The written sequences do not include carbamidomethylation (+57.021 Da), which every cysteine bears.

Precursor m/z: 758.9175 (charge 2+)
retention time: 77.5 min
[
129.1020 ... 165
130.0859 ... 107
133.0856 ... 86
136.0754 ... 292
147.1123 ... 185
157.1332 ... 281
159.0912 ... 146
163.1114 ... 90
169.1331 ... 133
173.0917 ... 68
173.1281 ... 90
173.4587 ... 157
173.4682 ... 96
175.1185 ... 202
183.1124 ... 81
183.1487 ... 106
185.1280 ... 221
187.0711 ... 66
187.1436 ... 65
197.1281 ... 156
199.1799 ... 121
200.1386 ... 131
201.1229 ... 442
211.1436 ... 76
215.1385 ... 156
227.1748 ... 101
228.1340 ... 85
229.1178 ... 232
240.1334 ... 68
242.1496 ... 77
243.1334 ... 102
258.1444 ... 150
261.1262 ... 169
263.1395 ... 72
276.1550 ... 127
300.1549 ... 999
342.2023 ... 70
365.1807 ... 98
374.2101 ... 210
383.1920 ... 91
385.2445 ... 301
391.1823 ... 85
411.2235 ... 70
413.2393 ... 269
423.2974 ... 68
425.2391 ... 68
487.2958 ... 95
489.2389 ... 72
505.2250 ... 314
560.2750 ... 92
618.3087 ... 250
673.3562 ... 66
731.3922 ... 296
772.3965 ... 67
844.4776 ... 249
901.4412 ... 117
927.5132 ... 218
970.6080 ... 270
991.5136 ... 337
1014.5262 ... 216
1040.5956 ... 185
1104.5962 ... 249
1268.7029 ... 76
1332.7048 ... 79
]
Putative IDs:
1. LADIIM(ox)ILINDEK (0.99)
Modifications: oxidation on M6; Chemical formula: C67H117N15O22S; Backbone bonds with an ion: 11 of 12; Measured neutral mass: 1515.820 Da; Residues the ladder does not order: L1-A2
Annotated peaks: 129.1020 y1-H2O, 130.0859 y1-NH3, 147.1123 y1, 157.1332 a2, 185.1280 b2, 187.0711 int. AD, 199.1799 int. II-CO, 200.1386 int. IN-CO, 201.1229 int. DI-CO, 227.1748 int. II, 228.1340 int. IN, 229.1178 int. DI, 258.1444 y2-H2O, 261.1262 int. IM(ox), 276.1550 y2, 300.1549 b3, 342.2023 int. DII, 374.2101 int. IIM(ox), 385.2445 a4, 391.1823 y3, 413.2393 b4, 487.2958 int. IIM(ox)I, 489.2389 int. DIIM(ox), 505.2250 y4, 618.3087 y5, 673.3562 b6, 731.3922 y6, 844.4776 y7, 927.5132 y8-CH4SO, 991.5136 y8, 1040.5956 y9-CH4SO, 1104.5962 y9, 1268.7029 y11-CH4SO, 1332.7048 y11

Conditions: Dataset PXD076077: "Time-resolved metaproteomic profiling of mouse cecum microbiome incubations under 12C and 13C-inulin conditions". Protease: trypsin. How were the spectra acquired? On Orbitrap Fusion, using HCD.